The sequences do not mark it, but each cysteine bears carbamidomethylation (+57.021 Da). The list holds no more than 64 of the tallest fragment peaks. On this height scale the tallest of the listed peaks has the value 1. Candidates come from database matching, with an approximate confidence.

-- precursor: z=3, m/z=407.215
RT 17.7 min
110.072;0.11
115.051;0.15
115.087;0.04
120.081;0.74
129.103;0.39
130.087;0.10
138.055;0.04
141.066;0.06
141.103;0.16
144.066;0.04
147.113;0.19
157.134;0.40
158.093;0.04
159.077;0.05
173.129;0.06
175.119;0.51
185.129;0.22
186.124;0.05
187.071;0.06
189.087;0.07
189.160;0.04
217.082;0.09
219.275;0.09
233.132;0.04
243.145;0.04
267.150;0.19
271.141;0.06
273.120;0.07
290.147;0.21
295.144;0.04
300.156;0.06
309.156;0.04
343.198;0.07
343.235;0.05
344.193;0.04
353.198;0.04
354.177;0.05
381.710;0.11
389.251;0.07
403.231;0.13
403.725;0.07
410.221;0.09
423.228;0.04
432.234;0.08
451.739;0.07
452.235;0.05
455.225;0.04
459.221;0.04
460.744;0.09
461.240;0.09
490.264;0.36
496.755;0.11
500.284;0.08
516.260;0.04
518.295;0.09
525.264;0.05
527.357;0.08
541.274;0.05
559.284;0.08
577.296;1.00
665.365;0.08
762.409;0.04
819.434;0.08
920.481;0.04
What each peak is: 175.119 -> y1, 290.147 -> y2, 403.231 -> y3, 490.264 -> y4, 577.296 -> y5, 819.434 -> y6, 410.221 -> y6 2+, 920.481 -> y7, 460.744 -> y7 2+, 185.129 -> b2, 300.156 -> b3, 158.093 -> y1-NH3, 273.120 -> y2-NH3, 559.284 -> y5-H2O, 451.739 -> y7-H2O 2+, 452.235 -> y7-NH3 2+, 157.134 -> a2, 159.077 -> internal AD-CO, 187.071 -> internal AD, 189.087 -> internal DT-CO, 217.082 -> internal DT, 344.193 -> internal TK[+114.0429], 459.221 -> internal DTK[+114.0429]
Proposed peptide: IADTK[+114.0429]SSIDR 99%
Theoretical neutral mass: 1218.6204 Da
Explained intensity: 49%
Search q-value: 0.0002
Protein match: Disheveled-associated activator of morphogenesis 2 (DAAM2, Q86T65)
Position in protein: 828-837
Observed mass: 1218.623 Da

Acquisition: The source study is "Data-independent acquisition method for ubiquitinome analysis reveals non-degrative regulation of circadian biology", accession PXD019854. Biological source: Homo sapiens. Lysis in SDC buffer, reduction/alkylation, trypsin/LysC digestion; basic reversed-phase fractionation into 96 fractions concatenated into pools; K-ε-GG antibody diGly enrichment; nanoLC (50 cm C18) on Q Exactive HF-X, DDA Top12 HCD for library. Sample details: strain: U2OS; material: cells; treatment: MG132 (proteasome inhibitor); dose: 10 µM; time: 4 h; medium: DMEM with 10% fetal bovine serum; extract: diGly (K-ε-GG) antibody enrichment; fraction: pool P1. Enzyme: trypsin. Fragment ions were generated by HCD.